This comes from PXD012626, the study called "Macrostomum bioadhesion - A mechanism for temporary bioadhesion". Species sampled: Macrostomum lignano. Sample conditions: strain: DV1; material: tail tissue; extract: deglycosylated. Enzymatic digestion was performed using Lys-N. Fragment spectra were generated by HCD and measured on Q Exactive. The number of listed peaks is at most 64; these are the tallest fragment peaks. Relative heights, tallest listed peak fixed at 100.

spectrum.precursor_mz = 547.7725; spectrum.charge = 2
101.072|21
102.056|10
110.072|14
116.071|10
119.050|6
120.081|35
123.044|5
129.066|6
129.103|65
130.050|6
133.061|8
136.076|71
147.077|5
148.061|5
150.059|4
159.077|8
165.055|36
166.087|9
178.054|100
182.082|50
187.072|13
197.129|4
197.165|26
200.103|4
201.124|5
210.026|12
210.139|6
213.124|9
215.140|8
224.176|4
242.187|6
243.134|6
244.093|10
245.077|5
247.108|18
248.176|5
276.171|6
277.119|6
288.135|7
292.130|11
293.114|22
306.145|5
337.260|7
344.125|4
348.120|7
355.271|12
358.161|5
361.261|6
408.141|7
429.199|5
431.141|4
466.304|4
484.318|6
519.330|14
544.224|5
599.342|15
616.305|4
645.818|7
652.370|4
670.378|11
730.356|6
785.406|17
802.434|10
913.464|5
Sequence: KLLEDADQY
Reliability: very strong, 99%
Could also be: none in contention
Calculated mass: 1093.5292 Da
Error: +1.2 ppm
Matched intensity: 36%
Bonds covered: 7 of 8
Measured neutral mass: 1093.530 Da
Matched peaks:
101.072|21 = imm(Q)
102.056|10 = imm(E)
110.072|14 = ?
116.071|10 = ?
119.050|6 = ?
120.081|35 = ?
123.044|5 = ?
129.066|6 = ?
129.103|65 = ?
130.050|6 = ?
133.061|8 = ?
136.076|71 = imm(Y)
147.077|5 = ?
148.061|5 = ?
150.059|4 = ?
159.077|8 = ?
165.055|36 = ?
166.087|9 = ?
178.054|100 = ?
182.082|50 = y(1)+
187.072|13 = ?
197.129|4 = ?
197.165|26 = ?
200.103|4 = ?
201.124|5 = ?
210.026|12 = ?
210.139|6 = ?
213.124|9 = ?
215.140|8 = ?
224.176|4 = b(2)-H2O+
242.187|6 = b(2)+
243.134|6 = ?
244.093|10 = ?
245.077|5 = ?
247.108|18 = ?
248.176|5 = ?
276.171|6 = ?
277.119|6 = ?
288.135|7 = ?
292.130|11 = y(2)-H2O+
293.114|22 = y(2)-NH3+
306.145|5 = ?
337.260|7 = b(3)-H2O+
344.125|4 = ?
348.120|7 = ?
355.271|12 = b(3)+
358.161|5 = internal LED
361.261|6 = ?
408.141|7 = y(3)-NH3+
429.199|5 = internal LEDA
431.141|4 = internal EDAD
466.304|4 = b(4)-H2O+
484.318|6 = b(4)+
519.330|14 = ?
544.224|5 = ?
599.342|15 = b(5)+
616.305|4 = ?
645.818|7 = ?
652.370|4 = b(6)-H2O+
670.378|11 = b(6)+
730.356|6 = ?
785.406|17 = b(7)+
802.434|10 = ?
913.464|5 = b(8)+